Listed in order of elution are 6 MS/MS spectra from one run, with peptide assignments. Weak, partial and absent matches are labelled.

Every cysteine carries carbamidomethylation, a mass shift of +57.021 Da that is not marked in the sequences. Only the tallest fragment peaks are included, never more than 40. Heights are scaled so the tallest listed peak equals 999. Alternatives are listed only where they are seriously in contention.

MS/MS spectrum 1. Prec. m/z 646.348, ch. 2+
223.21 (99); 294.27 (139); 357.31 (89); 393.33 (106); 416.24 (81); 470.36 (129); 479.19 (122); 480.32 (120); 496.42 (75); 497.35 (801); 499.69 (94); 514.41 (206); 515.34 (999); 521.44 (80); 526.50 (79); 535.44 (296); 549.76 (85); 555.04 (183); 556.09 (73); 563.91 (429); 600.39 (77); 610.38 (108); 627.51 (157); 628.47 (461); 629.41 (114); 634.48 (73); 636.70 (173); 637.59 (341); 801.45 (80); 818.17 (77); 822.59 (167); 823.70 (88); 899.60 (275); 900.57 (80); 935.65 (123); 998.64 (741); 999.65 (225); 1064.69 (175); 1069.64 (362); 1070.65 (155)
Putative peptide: LNEIKDSVVAGF 99%
Modifications: none
Chemical formula: C58H94N14O19
Calculated monoisotopic mass: 1290.6820 Da
Share of listed intensity explained: 49%
Observed mass: 1290.681 Da
Explained peaks: 223.21 y2, 294.27 y3, 357.31 b3, 393.33 y4, 470.36 b4, 526.50 b10-18^2+, 535.44 b10^2+, 563.91 b11^2+, 637.59 parent-18^2+, 822.59 y8, 823.70 y8 isotope, 899.60 b8, 900.57 b8 isotope, 935.65 y9, 998.64 b9, 999.65 b9 isotope, 1064.69 y10, 1069.64 b10, 1070.65 b10 isotope

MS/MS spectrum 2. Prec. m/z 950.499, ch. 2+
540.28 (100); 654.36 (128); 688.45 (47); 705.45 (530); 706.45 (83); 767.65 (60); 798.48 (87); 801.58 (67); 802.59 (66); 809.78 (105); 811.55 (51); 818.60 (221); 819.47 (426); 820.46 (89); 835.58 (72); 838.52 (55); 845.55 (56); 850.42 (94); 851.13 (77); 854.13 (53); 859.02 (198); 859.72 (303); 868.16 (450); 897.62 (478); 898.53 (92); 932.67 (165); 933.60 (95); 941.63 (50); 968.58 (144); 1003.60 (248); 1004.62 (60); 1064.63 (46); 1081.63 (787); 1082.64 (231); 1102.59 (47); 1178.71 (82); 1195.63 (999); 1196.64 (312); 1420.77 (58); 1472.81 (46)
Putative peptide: IGDAAKNQVALNPQNTVF 99%
Modifications: none
Chemical formula: C83H134N24O27
Calculated monoisotopic mass: 1898.9850 Da
Share of listed intensity explained: 83%
Observed mass: 1898.983 Da
Explained peaks: 688.45 y6-17, 705.45 y6, 706.45 y6 isotope, 798.48 b8, 801.58 y7-18, 818.60 b16^2+, 819.47 y7, 820.46 y7 isotope, 859.02 b17-18^2+, 868.16 b17^2+, 897.62 b9, 898.53 b9 isotope, 932.67 y8, 933.60 y8 isotope, 941.63 parent-18^2+, 968.58 b10, 1003.60 y9, 1004.62 y9 isotope, 1064.63 b11-17, 1081.63 b11, 1082.64 b11 isotope, 1102.59 y10, 1178.71 b12-17, 1195.63 b12, 1196.64 b12 isotope, 1420.77 b14, 1472.81 y13

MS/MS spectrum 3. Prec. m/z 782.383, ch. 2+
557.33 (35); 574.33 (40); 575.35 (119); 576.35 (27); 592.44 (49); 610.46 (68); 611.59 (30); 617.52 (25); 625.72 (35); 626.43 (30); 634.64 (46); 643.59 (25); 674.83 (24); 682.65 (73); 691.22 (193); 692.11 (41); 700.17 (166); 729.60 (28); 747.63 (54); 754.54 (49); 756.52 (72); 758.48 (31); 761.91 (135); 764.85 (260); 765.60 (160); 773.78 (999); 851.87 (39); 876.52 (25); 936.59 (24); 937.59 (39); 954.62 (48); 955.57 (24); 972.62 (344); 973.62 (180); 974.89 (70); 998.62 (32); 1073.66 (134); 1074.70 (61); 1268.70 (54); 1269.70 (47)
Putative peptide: QSFQTPQHPSFLF 99%
Modifications: none
Chemical formula: C74H102N18O20
Calculated monoisotopic mass: 1562.7518 Da
Share of listed intensity explained: 61%
Observed mass: 1562.751 Da
Explained peaks: 574.33 b5-18, 575.35 b5-17, 576.35 b5-17 isotope, 610.46 y5, 611.59 y5 isotope, 700.17 b12^2+, 729.60 y6-18, 747.63 y6, 773.78 parent-18^2+, 936.59 b8-18, 937.59 b8-17, 972.62 y8, 973.62 y8 isotope, 1073.66 y9, 1074.70 y9 isotope, 1268.70 b11-17, 1269.70 b11-17 isotope

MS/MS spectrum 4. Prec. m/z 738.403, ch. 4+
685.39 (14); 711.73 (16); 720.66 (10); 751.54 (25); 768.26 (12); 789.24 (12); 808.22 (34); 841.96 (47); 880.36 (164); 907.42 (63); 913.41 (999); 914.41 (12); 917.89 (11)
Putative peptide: TIVDTGIGMTKADLINNLGTIAKSGTKAF 45% / TLVDTGIGMTKADLINNLGTIAKSGTKAF 45%
Observed mass: 2949.583 Da
Explained peaks for the leading candidate: none made

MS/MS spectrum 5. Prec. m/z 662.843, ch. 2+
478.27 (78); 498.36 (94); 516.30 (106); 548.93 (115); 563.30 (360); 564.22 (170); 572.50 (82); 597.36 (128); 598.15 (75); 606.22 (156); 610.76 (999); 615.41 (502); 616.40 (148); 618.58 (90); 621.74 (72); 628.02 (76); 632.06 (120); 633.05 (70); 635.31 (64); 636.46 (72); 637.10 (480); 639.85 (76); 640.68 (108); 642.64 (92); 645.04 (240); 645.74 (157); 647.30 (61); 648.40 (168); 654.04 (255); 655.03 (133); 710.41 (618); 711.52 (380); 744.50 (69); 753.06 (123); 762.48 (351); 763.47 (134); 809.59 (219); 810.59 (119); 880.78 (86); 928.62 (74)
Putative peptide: SLLSDVFPGVQY 90%
Modifications: none
Chemical formula: C62H93N13O19
Calculated monoisotopic mass: 1323.6711 Da
Share of listed intensity explained: 44%
Observed mass: 1323.671 Da
Explained peaks: 498.36 b5-18, 516.30 b5, 563.30 y5, 564.22 y5 isotope, 597.36 b6-18, 615.41 b6, 616.40 b6 isotope, 654.04 parent-18^2+, 710.41 y6, 744.50 b7-18, 762.48 b7, 763.47 b7 isotope, 809.59 y7, 810.59 y7 isotope

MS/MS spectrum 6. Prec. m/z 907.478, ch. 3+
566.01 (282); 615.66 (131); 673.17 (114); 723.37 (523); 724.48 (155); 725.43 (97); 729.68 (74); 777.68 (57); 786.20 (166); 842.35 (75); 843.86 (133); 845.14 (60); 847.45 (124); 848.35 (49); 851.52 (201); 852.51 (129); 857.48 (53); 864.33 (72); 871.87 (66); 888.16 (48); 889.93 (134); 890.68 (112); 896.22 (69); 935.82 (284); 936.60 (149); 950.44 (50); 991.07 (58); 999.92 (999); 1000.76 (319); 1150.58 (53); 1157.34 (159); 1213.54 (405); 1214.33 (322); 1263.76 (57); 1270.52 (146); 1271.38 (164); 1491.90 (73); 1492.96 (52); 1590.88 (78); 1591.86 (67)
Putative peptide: KDKTISSSLAVVDLIDAIQPGCINY 90%
Modifications: only the fixed ones
Chemical formula: C119H198N30O40S
Calculated monoisotopic mass: 2719.4102 Da
Share of listed intensity explained: 68%
Observed mass: 2719.412 Da
Explained peaks: 566.01 b11^2+, 615.66 b12^2+, 673.17 b13^2+, 723.37 y6, 724.48 y6 isotope, 729.68 b14^2+, 786.20 b15^2+, 843.86 b16^2+, 847.45 b8, 848.35 b8 isotope, 851.52 y7, 852.51 y7 isotope, 935.82 b18^2+, 999.92 b19^2+, 1150.58 y10, 1213.54 b23^2+, 1263.76 y11, 1270.52 b24^2+, 1491.90 y13, 1492.96 y13 isotope, 1590.88 y14, 1591.86 y14 isotope

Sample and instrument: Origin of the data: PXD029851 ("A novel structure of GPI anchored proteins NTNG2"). Source species: Homo sapiens. Experimental condition: strain: Expi293F; material: purified protein from PI-PLC-released cell supernatant; genotype: transient expression of HA-NTNG2; extract: HA affinity purification, in-gel chymotrypsin digest. The protease here was chymotrypsin. Acquisition instrument: LTQ Orbitrap Velos. Fragments were measured at unit resolution, so match them within 0.5 m/z.